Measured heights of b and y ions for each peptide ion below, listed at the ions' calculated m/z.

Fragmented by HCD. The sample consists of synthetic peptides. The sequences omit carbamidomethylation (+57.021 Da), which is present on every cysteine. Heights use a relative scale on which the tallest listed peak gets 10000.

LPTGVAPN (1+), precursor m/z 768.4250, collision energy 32
(133.061 400) <y(1)>
(211.144 1200) <b(2)>
(230.114 7900) <y(2)>
(301.151 5000) <y(3)>
(312.192 800) <b(3)>
(369.213 2300) <b(4)>
(457.241 200) <y(5)>
(468.282 5298) <b(5)>
(539.319 10000) <b(6)>
(558.288 200) <y(6)>
(636.372 400) <b(7)>
(655.341 1600) <y(7)>

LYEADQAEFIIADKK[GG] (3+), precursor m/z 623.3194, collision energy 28
(261.156 1500) <y(1)>
(277.155 2100) <b(2)>
(344.703 1000) <y(5)^2>
(389.251 1400) <y(2)>
(401.245 200) <y(6)^2>
(406.197 600) <b(3)>
(474.779 200) <y(7)^2>
(477.234 400) <b(4)>
(504.278 2900) <y(3)>
(575.315 8799) <y(4)>
(592.261 500) <b(5)>
(638.848 100) <y(10)^2>
(688.399 10000) <y(5)>
(696.362 200) <y(11)^2>
(720.320 900) <b(6)>
(731.880 400) <y(12)^2>
(791.357 1500) <b(7)>
(796.402 1000) <y(13)^2>
(801.483 3000) <y(6)>
(877.933 800) <y(14)^2>
(920.400 2900) <b(8)>
(948.551 2000) <y(7)>
(1067.468 2500) <b(9)>
(1077.594 900) <y(8)>
(1148.631 600) <y(9)>
(1180.552 800) <b(10)>

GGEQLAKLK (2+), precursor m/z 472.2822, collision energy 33
(115.050 4399) <b(2)>
(147.113 7900) <y(1)>
(244.093 4299) <b(3)>
(260.197 5801) <y(2)>
(286.710 200) <y(5)^2>
(342.687 100) <b(7)^2>
(350.739 600) <y(6)^2>
(372.151 2700) <b(4)>
(388.292 4299) <y(3)>
(415.261 900) <y(7)^2>
(443.771 1899) <y(8)^2>
(459.329 10000) <y(4)>
(485.235 1200) <b(5)>
(556.273 1000) <b(6)>
(572.413 8999) <y(5)>
(700.472 3899) <y(6)>
(797.452 1700) <b(8)>
(829.514 800) <y(7)>

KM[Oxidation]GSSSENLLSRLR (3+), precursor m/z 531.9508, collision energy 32
(175.119 700) <y(1)>
(276.138 300) <b(2)>
(288.203 100) <y(2)>
(436.277 1100) <y(7)^2>
(500.799 100) <y(8)^2>
(531.336 300) <y(4)>
(544.315 300) <y(9)^2>
(587.831 800) <y(10)^2>
(631.347 800) <y(11)^2>
(644.420 100) <y(5)>
(659.857 10000) <y(12)^2>
(710.367 200) <b(13)^2>
(723.298 100) <b(7)>
(733.375 5400) <y(13)^2>
(837.341 300) <b(8)>

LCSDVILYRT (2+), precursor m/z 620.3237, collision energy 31
(274.122 2200) <b(2)>
(276.167 600) <y(2)>
(361.154 200) <b(3)>
(439.230 1400) <y(3)>
(476.181 600) <b(4)>
(552.314 3101) <y(4)>
(563.782 200) <y(9)^2>
(575.249 400) <b(5)>
(665.398 3999) <y(5)>
(688.333 200) <b(6)>
(764.466 2800) <y(6)>
(879.493 2100) <y(7)>
(966.525 10000) <y(8)>
(1126.556 1700) <y(9)>

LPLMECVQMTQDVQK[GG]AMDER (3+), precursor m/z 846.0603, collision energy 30
(175.119 2000) <y(1)>
(211.144 4700) <b(2)>
(304.162 10000) <y(2)>
(324.228 2000) <b(3)>
(419.188 2000) <y(3)>
(432.206 1300) <y(6)^2>
(455.269 900) <b(4)>
(496.235 1100) <y(7)^2>
(545.769 1100) <y(8)^2>
(550.229 3201) <y(4)>
(584.311 1700) <b(5)>
(603.283 700) <y(9)^2>
(621.266 8701) <y(5)>
(717.836 1100) <y(11)^2>
(744.342 2000) <b(6)>
(783.356 800) <y(12)^2>
(843.410 3000) <b(7)>
(847.385 800) <y(13)^2>
(863.404 6602) <y(6)>
(958.457 600) <b(15)^2>
(971.469 4399) <b(8)>
(976.935 900) <y(15)^2>
(991.463 7100) <y(7)>
(1041.456 1500) <y(16)^2>
(1090.531 3601) <y(8)>
(1102.509 2600) <b(9)>
(1106.976 1801) <y(17)^2>
(1163.518 1600) <y(18)^2>
(1203.557 1200) <b(10)>
(1205.558 3799) <y(9)>
(1333.616 2300) <y(10)>
(1434.664 1700) <y(11)>
(1446.643 1100) <b(12)>
(1565.705 1000) <y(12)>

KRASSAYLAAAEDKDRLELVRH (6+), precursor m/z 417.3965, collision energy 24
(156.077 300) <y(1)>
(301.174 1300) <b(6)^2>
(382.706 6099) <b(7)^2>
(427.574 400) <y(10)^3>
(439.248 2800) <b(8)^2>
(443.272 100) <b(4)>
(461.783 200) <y(7)^2>
(470.588 700) <y(11)^3>
(474.767 800) <b(9)^2>
(494.267 5000) <y(12)^3>
(510.285 200) <b(10)^2>
(517.946 9502) <y(13)^3>
(519.296 500) <y(8)^2>
(524.330 200) <y(4)>
(530.305 100) <b(5)>
(541.625 10000) <y(14)^3>
(579.320 1000) <y(15)^3>
(583.344 700) <y(9)^2>
(601.342 900) <b(6)>
(640.857 1100) <y(10)^2>
(705.378 1200) <y(11)^2>
(740.897 1300) <y(12)^2>
(764.405 500) <b(7)>
(776.416 300) <y(13)^2>